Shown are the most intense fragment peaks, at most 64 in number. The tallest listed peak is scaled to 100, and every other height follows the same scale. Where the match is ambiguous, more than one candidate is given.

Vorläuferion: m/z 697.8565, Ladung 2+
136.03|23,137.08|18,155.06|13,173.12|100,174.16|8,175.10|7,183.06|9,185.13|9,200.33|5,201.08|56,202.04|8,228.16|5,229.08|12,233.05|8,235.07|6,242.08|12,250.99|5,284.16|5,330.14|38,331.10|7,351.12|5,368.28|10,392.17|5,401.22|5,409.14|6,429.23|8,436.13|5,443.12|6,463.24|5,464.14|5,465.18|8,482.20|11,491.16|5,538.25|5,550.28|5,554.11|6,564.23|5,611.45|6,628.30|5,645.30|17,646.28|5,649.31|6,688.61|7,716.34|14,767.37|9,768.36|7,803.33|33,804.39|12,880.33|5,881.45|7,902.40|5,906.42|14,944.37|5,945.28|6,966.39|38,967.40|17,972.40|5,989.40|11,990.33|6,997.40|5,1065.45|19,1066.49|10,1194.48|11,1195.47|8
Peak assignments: 155.06 [y1], 368.28 [y3], 482.20 [y4], 645.30 [y5], 716.34 [y6], 803.33 [y7], 966.39 [y8], 1065.45 [y9], 1194.48 [y10], 201.08 [b2], 330.14 [b3], 429.23 [b4], 351.12 [y3-NH3], 464.14 [y4-H2O], 465.18 [y4-NH3], 628.30 [y5-NH3], 183.06 [b2-H2O], 173.12 [a2], 401.22 [a4], 564.23 [a5], 136.03 [Y immonium], 646.28 [y5 iso1], 804.39 [y7 iso1], 967.40 [y8 iso1], 1066.49 [y9 iso1], 1195.47 [y10 iso1]
Ranking:
1. SIEVYSAYNNVK(+8.01), very high, 99%
Formula: C56[13C]6H95N13[15N]2O21 | Error: +1.1 ppm | Matched intensity: 64% | Cleavages seen: 9 of 11 | Source protein: ATPase WRNIP1 (WRNIP1, Q96S55) | Location: 590-601 | Order not fixed by the main ion series: S1-I2, N10-V11

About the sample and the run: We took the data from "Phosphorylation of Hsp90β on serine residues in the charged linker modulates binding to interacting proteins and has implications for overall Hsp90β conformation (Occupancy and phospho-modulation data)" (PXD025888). Sampled organism(s): Homo sapiens. Instrument for these spectra: Orbitrap Fusion. Expect fragment mass errors of up to 0.5 m/z.